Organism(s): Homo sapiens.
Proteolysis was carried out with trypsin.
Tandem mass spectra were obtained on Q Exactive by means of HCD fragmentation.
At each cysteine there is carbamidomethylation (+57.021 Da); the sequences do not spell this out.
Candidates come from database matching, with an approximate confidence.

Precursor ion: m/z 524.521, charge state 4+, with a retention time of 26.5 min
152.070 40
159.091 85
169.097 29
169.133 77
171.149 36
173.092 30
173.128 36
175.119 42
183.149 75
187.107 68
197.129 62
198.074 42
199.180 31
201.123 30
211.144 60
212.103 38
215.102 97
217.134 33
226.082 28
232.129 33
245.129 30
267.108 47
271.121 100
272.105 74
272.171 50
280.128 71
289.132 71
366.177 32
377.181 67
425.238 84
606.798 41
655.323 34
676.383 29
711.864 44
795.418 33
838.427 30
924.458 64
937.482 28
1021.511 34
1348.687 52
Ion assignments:
* 215.102 = y2-NH3
* 232.129 = y2
* 271.121 = b2-H2O
* 272.105 = b2-NH3
* 289.132 = b2
* 366.177 = int VHE
* 425.238 = int PLVD
* 606.798 = b10++
* 655.323 = b11++
* 711.864 = b12++
Peptide: CKPVNTFVHEPLVDVQNV
Chance of being right: 90%
Close rivals: -
Modifications: only the fixed ones; Elemental formula: C93H147N25O28S; Calculated mass: 2094.0568 Da; Bonds covered: 5 of 17; Taxon: Homo sapiens; Observed mass: 2094.055 Da; Residues whose order the peaks leave open: C1-K2, P3-E10, V13-Q16, N17-V18